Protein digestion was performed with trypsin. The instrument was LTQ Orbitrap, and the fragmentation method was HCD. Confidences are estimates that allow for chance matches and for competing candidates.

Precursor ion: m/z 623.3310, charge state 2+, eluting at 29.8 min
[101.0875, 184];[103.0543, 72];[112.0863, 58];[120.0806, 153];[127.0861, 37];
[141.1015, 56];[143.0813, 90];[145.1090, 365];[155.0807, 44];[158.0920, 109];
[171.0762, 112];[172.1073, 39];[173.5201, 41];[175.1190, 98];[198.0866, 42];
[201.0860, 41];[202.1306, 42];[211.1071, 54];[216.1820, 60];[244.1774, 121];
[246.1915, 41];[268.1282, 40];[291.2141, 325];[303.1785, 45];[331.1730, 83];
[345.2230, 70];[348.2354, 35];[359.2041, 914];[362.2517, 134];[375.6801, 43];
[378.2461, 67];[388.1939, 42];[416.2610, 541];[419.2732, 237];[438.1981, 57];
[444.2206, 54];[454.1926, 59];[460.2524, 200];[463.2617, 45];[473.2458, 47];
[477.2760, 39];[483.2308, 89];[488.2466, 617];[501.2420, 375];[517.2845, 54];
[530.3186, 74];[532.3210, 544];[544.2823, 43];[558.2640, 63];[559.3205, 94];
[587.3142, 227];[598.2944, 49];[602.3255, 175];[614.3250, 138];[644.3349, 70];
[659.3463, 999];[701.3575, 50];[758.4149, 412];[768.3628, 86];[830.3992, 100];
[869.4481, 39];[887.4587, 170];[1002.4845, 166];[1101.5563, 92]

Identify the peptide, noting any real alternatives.
[+144.1021]-VDEVGGEALGR, 99%

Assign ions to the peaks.
112.0863 (imm(R-NH3)), 145.1090 (whole tag), 158.0920 (y1-NH3), 175.1190 (y1), 201.0860 (internal EA), 216.1820 (a1), 244.1774 (b1), 345.2230 (y3), 359.2041 (b2), 416.2610 (y4), 460.2524 (a3), 488.2466 (b3), 559.3205 (a4), 587.3142 (b4), 602.3255 (y6), 614.3250 (precursor-H2O++), 644.3349 (b5), 659.3463 (y7), 701.3575 (b6), 758.4149 (y8), 830.3992 (b7), 869.4481 (y9-H2O), 887.4587 (y9), 1002.4845 (y10)

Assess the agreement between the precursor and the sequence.
-0.7 ppm, based on a calculated m/z of 623.3314.

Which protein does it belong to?
Hemoglobin subunit beta (HBB, P68871), residues 21 to 31; the same sequence is also encoded elsewhere (other genes: 2).

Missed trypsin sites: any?
Zero.